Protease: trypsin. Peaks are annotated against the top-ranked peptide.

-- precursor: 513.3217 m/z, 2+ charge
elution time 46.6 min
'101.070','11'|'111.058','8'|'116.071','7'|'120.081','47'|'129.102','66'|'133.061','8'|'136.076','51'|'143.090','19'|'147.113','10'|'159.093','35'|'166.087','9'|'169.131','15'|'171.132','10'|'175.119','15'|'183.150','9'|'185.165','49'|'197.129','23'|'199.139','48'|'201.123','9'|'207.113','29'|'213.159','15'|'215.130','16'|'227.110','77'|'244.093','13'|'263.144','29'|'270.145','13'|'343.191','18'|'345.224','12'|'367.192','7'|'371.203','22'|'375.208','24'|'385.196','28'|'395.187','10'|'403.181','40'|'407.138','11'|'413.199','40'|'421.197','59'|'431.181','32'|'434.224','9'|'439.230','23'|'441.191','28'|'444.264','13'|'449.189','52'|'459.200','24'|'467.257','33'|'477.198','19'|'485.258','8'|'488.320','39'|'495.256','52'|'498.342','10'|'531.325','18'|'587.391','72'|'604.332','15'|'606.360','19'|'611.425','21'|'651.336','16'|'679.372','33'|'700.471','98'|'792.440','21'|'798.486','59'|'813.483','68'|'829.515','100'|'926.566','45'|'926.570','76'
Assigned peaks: 175.119 y1 | 488.320 y4 | 587.391 y5 | 700.471 y6 | 829.515 y7 | 926.566 y8 | 197.129 b2 | 169.131 a2
First choice: VPEIVLSLR, secure
Mods: none; Chemical formula: C47H84N12O13; Precursor error: +0.7 ppm; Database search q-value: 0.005; Residues the ladder does not order: L6-L8